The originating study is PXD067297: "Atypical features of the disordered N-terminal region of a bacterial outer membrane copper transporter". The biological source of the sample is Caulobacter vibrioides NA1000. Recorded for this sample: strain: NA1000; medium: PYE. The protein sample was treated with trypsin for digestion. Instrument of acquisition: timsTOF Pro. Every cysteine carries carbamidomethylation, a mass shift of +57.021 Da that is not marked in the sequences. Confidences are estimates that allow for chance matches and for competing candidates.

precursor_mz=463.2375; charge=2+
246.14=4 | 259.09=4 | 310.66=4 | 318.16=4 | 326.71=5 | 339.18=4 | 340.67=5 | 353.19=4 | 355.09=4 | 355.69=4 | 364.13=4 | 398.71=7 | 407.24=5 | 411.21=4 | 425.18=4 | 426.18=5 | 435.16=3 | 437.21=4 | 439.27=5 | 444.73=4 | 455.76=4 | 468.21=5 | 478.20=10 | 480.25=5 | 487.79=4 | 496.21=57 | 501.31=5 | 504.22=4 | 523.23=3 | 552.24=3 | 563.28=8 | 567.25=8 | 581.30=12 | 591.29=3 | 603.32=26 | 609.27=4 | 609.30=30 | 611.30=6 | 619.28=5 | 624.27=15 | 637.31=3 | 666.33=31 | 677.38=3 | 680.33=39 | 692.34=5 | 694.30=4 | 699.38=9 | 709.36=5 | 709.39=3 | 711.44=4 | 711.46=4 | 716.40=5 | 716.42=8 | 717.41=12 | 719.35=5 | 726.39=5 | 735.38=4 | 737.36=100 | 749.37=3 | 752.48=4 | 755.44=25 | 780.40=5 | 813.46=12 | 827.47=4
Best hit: ATHDALAGIG
P(correct): 95%
Mods: none
Explained intensity: 47%
Bonds covered: 5 of 9
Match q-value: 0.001
Source protein: ROS/MUCR transcriptional regulator MucR1 (mucR1, A0A0H3C569)
Organism: Caulobacter vibrioides
Precursor neutral mass: 924.460 Da
Order not fixed by the main ion series: A1-D4, I9-G10
Marked peaks:
ion	m/z
b8	737.36
b5	496.21
b7	680.33
b6	609.30
a6	581.30
b5-H2O	478.20
b7²⁺	340.67
y6	501.31
a8	709.36
b8-H2O	719.35
b4	425.18
internal HDAL	437.21
y3	246.14
y8-H2O	735.38
b6-H2O	591.29